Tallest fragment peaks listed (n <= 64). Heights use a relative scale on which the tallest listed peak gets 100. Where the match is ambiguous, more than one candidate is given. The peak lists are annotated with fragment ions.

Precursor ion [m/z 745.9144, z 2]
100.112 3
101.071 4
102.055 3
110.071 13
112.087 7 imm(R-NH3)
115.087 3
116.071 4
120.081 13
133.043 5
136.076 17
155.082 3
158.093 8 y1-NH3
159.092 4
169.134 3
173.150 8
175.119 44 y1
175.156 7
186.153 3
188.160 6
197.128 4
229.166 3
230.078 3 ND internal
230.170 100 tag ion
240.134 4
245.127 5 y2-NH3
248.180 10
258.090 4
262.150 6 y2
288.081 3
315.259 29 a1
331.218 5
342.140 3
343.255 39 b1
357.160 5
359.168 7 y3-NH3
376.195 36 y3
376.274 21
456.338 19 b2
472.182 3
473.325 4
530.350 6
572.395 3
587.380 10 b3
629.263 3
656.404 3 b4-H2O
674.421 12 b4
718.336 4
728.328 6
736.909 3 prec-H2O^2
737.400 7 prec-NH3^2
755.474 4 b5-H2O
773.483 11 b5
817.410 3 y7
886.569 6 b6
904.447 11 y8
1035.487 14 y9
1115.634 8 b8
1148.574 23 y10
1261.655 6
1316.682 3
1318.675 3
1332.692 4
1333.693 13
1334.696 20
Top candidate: [+229.1629]-IIMSVLNDNSR - 0.99
PTMs: a TMT 6/10/11-plex tag on the N-terminus
Molecular formula: C60[13C]4H112N17[15N]O20S
Monoisotopic mass: 1489.8126 Da
Share of listed intensity explained: 64%
Cleavages seen: 9 of 10
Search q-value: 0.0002
Order not fixed by the main ion series: N7-D8

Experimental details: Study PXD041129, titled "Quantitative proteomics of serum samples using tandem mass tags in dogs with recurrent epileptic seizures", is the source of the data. Material from Canis lupus was analysed. Conditions of this sample: material: serum. Proteins were proteolysed with trypsin. The spectra were recorded on Q Exactive.